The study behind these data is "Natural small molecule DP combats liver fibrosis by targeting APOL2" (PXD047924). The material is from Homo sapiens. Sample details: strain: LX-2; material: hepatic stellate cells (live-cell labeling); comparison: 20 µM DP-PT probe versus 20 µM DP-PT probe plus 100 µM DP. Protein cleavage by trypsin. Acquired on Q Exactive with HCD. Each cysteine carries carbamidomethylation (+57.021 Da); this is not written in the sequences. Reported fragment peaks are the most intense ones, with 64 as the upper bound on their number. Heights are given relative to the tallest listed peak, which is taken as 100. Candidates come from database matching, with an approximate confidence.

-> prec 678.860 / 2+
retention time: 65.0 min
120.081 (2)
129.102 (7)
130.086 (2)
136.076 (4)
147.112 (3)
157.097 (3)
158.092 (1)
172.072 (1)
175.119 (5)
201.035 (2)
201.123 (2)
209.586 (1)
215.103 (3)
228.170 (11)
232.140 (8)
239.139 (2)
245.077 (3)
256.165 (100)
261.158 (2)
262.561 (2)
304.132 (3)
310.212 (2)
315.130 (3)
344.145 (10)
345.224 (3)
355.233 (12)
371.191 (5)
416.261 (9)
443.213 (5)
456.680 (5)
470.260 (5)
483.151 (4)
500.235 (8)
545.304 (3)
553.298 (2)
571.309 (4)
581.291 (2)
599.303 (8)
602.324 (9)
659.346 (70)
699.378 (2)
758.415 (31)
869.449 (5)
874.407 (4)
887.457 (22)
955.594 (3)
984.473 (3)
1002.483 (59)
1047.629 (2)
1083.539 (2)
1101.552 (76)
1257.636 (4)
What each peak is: 175.12 y(1) +R, 232.14 y(2) +G, 345.22 y(3) +L, 416.26 y(4) +A, 545.30 y(5) +E, 602.32 y(6) +G, 659.35 y(7) +G, 758.42 y(8) +V, 887.46 y(9) +E, 1002.48 y(10) +D, 1101.55 y(11) +V, 1257.64 y(12) +K[Formyl], 256.17 b(2) +VK[Formyl], 355.23 b(3) +V, 470.26 b(4) +D, 599.30 b(5) +E, 158.09 y(1)-NH3, 869.45 y(9)-H2O, 984.47 y(10)-H2O, 1083.54 y(11)-H2O, 239.14 b(2)-NH3, 581.29 b(5)-H2O, 228.17 a(2), 571.31 a(5), 129.10 int. VG-CO, 157.10 int. VG, 215.10 int. VD, 245.08 int. DE, 315.13 int. GGEA, 344.15 int. VDE, 371.19 int. K[Formyl]VD, 443.21 int. VDEV, 500.24 int. K[Formyl]VDE
Call: VK[Formyl]VDEVGGEALGR
Match confidence: 0.90
Explained intensity: 91%
Bond coverage: 12 of 12
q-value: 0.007
Neutral mass: 1355.705 Da